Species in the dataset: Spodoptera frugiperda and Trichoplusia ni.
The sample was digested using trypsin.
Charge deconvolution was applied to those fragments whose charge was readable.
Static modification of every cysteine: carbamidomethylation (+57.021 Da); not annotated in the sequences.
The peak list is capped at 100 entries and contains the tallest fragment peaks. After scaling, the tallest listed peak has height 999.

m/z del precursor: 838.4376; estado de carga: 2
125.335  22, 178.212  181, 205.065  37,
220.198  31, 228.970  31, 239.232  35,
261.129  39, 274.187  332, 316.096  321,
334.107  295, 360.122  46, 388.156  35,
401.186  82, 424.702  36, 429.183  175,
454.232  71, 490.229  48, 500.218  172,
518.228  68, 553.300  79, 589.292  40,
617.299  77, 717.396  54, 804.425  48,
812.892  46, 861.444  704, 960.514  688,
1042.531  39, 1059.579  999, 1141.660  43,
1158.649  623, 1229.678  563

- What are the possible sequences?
  EGM[+15.9949]IAVVVGSITNDVR - 0.99

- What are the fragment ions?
    205.065 int GM[+15.9949]
  261.129 int M[+15.9949]I
  274.187 y2
  316.096 b3-H2O
  334.107 b3
  429.183 b4-H2O
  454.232 b5-CH4SO
  500.218 b5-H2O
  518.228 b5
  553.300 b6-CH4SO
  617.299 b6
  717.396 y6
  804.425 y7
  861.444 y8
  960.514 y9
  1059.579 y10
  1158.649 y11
  1229.678 y12